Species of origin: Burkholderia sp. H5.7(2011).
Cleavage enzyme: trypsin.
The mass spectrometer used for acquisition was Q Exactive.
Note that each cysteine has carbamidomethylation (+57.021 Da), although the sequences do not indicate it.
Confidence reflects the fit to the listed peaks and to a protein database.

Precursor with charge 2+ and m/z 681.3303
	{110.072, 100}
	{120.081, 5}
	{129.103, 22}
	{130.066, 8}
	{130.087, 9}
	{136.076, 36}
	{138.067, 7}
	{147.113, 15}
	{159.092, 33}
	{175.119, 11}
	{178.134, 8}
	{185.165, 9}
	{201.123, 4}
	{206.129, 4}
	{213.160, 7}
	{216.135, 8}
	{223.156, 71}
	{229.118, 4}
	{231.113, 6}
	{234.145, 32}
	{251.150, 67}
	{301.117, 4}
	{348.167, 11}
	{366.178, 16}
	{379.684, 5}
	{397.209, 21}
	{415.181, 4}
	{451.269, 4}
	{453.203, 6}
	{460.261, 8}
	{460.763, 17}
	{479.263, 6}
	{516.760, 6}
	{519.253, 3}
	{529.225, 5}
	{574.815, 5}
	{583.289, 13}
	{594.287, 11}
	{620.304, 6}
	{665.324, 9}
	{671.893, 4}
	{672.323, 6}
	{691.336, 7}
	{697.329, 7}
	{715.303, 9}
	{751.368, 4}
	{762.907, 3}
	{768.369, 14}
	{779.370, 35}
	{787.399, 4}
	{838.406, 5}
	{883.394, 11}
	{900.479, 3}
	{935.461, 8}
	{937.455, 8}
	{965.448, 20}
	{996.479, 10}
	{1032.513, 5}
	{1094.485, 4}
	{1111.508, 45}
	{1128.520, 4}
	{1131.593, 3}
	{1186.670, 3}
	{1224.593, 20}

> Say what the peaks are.
147.11 y1, 234.15 y2, 397.21 y3, 583.29 y4, 697.33 y5, 768.37 y6, 883.39 y7, 996.48 y8, 1111.51 y9, 1224.59 y10, 251.15 b2, 366.18 b3, 479.26 b4, 594.29 b5, 665.32 b6, 779.37 b7, 965.45 b8, 1128.52 b9, 129.10 y1-H2O, 130.09 y1-NH3, 216.14 y2-H2O, 1094.49 y9-NH3, 348.17 b3-H2O, 223.16 a2, 451.27 a4, 937.46 a8, 672.32 p-H2O^2, 201.12 internal-LD-CO, 229.12 internal-LD, 301.12 internal-DAN, 415.18 internal-DIDA, 110.07 imm. H, 136.08 imm. Y, 159.09 imm. W

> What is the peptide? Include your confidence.
HLDIDANWYSK
Confidence in the match: 99%
Next best: none close

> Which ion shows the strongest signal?
You are looking at imm. H at m/z 110.072, which corresponds to the immonium ion of histidine.

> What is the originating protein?
Adenosylhomocysteinase (ahcY, A0A107FZC2, Burkholderia ubonensis), residues 177 to 187.

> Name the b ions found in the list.
b2, b3, b4, b5, b6, b7, b8 and b9.

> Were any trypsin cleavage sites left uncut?
No site was missed.